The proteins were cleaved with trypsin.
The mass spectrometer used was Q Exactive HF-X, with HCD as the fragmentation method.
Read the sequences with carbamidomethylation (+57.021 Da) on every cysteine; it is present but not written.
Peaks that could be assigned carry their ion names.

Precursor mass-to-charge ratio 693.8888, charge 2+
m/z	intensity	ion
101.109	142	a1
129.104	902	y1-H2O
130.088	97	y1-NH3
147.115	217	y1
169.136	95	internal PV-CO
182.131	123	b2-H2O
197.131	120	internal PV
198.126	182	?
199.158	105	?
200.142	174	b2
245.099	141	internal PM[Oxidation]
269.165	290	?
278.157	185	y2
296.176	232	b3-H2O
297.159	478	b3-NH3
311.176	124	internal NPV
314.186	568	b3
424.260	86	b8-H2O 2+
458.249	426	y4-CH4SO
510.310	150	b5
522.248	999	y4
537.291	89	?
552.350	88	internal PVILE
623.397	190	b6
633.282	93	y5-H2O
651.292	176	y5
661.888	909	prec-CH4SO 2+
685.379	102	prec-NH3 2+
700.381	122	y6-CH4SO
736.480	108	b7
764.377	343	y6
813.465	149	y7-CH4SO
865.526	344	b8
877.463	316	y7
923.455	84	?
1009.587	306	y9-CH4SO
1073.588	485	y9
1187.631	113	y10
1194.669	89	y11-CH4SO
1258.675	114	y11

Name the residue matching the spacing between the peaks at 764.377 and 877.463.
The match is leucine or isoleucine (L/I): gap 113.086, residue mass 113.084.

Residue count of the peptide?
The peptide is 12 residues long.

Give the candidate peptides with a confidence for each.
KANPVILEPM[Oxidation]MK
Chance of being right: 95%

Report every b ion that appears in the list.
b2, b3, b5, b6, b7 and b8.

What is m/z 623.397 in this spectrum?
m/z 623.397 = b6; the first 6 residues (KANPVI), charge 1+.